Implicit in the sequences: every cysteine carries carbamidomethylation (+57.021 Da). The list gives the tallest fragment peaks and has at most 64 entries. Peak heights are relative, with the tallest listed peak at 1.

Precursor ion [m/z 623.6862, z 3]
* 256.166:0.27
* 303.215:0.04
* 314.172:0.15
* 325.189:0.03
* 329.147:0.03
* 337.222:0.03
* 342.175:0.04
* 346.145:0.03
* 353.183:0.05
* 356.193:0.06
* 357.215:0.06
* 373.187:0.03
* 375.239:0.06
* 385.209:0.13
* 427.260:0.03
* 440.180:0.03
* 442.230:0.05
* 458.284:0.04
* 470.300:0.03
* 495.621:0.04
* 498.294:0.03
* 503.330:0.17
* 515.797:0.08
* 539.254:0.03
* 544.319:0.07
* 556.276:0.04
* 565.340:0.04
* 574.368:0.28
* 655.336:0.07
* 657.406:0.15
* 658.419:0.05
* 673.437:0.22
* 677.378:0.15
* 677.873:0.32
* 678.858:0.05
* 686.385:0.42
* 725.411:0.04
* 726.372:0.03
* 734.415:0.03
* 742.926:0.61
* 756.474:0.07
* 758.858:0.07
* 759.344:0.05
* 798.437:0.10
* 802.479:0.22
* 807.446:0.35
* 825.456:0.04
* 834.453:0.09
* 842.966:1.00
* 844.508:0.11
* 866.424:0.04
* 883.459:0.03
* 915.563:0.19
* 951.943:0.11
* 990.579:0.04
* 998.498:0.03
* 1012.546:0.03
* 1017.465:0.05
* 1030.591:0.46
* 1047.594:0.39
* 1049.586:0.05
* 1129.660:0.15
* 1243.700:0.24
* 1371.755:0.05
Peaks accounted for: y2 at 303.215, y4 at 503.330, y5 at 574.368, y6 at 673.437, y6^2 at 337.222, y7 at 802.479, y8 at 915.563, y8^2 at 458.284, y9 at 1030.591, y9^2 at 515.797, y10 at 1129.660, y11 at 1243.700, y12 at 1371.755, y12^2 at 686.385, y13^2 at 742.926, y14^2 at 807.446, y15^2 at 842.966, b3 at 256.166, b4 at 385.209, b5 at 498.294, y12-H2O^2 at 677.378, y12-NH3^2 at 677.873, y13-NH3^2 at 734.415, y14-H2O^2 at 798.437, y15-NH3^2 at 834.453, a4 at 357.215, a5 at 470.300, int. LAE at 314.172, int. NVD at 329.147, int. QNV at 342.175, int. LQN at 356.193, int. AELQ at 442.230
Peptide: ALAELQNVDLEVASLRK [secure, 99%]
Modified residues: none; Elemental formula: C81H141N23O27; Calculated mass: 1868.0367 Da; Share of listed intensity explained: 76%; Cleavages seen: 13 of 16; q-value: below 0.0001; Protein match: Uncharacterized protein (MXAN_5727, Q1D0F8); Neutral mass: 1868.037 Da; Order taken from the database: A1-L2, S14-L15, R16-K17

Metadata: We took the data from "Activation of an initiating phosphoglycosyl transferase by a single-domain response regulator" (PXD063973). The sample under study is from Myxococcus xanthus DK 1622. Sample conditions: strain: DK1622 background; material: cells. Digestion was done with trypsin. The peptide ions were fragmented by HCD; the mass spectrometer was Orbitrap Exploris 480.